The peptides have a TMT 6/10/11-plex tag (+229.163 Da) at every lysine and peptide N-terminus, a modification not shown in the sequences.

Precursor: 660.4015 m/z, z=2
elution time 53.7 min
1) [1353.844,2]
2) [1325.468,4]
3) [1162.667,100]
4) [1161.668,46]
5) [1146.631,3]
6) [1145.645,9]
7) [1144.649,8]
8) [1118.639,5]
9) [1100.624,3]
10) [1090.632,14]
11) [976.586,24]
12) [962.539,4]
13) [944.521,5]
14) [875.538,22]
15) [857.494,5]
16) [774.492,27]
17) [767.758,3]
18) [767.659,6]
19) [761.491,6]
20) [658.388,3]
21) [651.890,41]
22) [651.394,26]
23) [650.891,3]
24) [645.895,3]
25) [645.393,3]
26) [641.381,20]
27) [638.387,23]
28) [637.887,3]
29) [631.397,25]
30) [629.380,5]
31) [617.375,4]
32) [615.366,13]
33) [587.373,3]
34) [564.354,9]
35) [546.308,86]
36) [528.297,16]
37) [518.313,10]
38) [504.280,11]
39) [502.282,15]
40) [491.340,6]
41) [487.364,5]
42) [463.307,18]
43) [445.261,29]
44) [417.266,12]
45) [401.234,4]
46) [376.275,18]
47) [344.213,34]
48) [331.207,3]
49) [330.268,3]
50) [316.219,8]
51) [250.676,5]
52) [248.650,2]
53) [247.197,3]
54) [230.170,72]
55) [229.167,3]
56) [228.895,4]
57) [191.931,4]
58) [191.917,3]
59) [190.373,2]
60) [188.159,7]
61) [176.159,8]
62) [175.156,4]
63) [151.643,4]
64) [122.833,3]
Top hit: NTTIPTSK
Confidence: confident, 99%
PTMs: only the fixed ones; Bonds covered: 7 of 7; Measured neutral mass: 1318.788 Da
What each peak is:
230.170  tag ion
316.219  a1
331.207  y4 2+
344.213  b1
376.275  y1
417.266  a2
445.261  b2
463.307  y2
518.313  a3
528.297  b3-H2O
546.308  b3
564.354  y3
641.381  b4-H2O
651.394  p-H2O 2+
651.890  p-NH3 2+
774.492  y5
857.494  b6
875.538  y6
944.521  b7
976.586  y7

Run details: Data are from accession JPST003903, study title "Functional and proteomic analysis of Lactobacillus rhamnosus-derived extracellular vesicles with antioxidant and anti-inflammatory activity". Origin (species): Lacticaseibacillus rhamnosus. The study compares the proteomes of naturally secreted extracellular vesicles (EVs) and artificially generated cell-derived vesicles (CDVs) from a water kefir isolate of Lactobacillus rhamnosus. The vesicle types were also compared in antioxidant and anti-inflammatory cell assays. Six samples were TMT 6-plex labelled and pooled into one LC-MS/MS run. The sample: strain: BS-Pro-8 (KCTC 15876BP); material: bacterial vesicles (extracellular vesicles and cell-derived vesicles, pooled); method: TMT 6-plex, nano-LC C18, Orbitrap Exploris 480; tmt channels: extracellular vesicles and cell-derived vesicles. Cleaved with trypsin. Fragmented by HCD.